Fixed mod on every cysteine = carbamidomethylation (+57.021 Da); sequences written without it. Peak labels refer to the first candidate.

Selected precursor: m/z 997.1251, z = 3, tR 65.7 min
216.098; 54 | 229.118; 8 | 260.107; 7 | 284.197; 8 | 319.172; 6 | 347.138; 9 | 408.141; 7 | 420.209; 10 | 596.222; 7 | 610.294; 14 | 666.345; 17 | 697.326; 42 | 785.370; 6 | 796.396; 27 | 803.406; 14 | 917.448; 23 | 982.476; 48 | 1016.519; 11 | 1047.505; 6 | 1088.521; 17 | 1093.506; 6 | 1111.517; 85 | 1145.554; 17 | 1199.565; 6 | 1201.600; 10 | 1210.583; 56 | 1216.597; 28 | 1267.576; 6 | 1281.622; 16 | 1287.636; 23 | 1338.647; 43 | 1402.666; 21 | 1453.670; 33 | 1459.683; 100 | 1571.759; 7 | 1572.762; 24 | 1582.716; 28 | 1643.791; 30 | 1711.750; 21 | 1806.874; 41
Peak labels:
420.209  y4
666.345  y6
803.406  y7
917.448  y8
1016.519  y9
1145.554  y10
1216.597  y11
1287.636  y12
1402.666  y13
1459.683  y14
1572.762  y15
1643.791  y16
1806.874  y17
216.098  b2
347.138  b3
1199.565  y11-NH3
229.118  EV internal
260.107  QM internal
408.141  DEY internal
Candidate peptides:
  SQMQTSDEYIYALGDAAEVNHFVSGEK (prob. 0.99)
Modified residues: none
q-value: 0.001
Protein: Pyridine nucleotide-disulfide oxidoreductase (FUT82_17000, A0A0B7GSM5)
Observed mass: 2988.353 Da
Peptide ends: one end was not made by the enzyme
Residues the ladder does not order: S1-Q2, Q4-I10, F22-V23, S24-K27

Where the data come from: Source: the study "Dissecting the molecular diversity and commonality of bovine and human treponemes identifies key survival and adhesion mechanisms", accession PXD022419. Conditions of this sample: organism: Treponema phagedenis; material: cell pellet. Digestion of the proteins employed trypsin. Spectra were acquired on Q Exactive.